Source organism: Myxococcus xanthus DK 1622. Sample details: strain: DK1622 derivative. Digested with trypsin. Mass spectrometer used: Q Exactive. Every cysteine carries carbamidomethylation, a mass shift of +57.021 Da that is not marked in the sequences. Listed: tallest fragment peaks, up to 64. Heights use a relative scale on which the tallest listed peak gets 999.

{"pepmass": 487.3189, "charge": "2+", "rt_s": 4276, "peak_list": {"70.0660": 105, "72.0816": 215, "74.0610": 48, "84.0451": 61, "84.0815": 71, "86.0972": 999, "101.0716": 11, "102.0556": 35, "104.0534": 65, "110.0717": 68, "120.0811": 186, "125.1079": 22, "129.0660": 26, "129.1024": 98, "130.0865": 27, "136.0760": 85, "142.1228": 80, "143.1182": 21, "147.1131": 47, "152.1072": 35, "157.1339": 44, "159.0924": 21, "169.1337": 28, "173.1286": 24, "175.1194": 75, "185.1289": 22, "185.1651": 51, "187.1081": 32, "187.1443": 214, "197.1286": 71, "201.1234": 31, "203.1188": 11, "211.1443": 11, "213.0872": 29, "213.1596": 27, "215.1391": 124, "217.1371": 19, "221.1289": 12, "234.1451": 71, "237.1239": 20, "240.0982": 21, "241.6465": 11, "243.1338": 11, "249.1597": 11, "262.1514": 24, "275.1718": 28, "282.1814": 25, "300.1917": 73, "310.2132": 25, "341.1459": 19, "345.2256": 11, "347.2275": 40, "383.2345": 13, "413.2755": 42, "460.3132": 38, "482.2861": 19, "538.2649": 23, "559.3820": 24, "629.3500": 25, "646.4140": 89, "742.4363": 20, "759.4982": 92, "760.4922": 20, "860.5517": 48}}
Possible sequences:
1. LTLSVLISK, 99%
PTMs: none
Molecular formula: C45H84N10O13
Error: +1.3 ppm
Share of listed intensity explained: 66%
Bond coverage: 8 of 8
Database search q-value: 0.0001
Species: Myxococcus xanthus
Residues the ladder does not order: none
Interpreted peaks: imm(L/I) at 86.0972; imm(V) at 72.0816; a(2) at 187.1443; b(2) at 215.1391; y(1)-18 at 129.1024; y(7) at 759.4982; y(6) at 646.4140; internal LSV at 300.1917; y(2) at 234.1451; imm(K-17) at 84.0815; b(2)-18 at 197.1286; internal VL-28 at 185.1651; y(8) at 860.5517; imm(T) at 74.0610; y(1) at 147.1131; internal LSVL at 413.2755; y(3) at 347.2275; y(4) at 460.3132; internal SV at 187.1081; internal LS at 201.1234; y(1)-17 at 130.0865; internal VL at 213.1596; internal LSV-18 at 282.1814; b(3)-18 at 310.2132; y(5) at 559.3820; internal LS-28 at 173.1286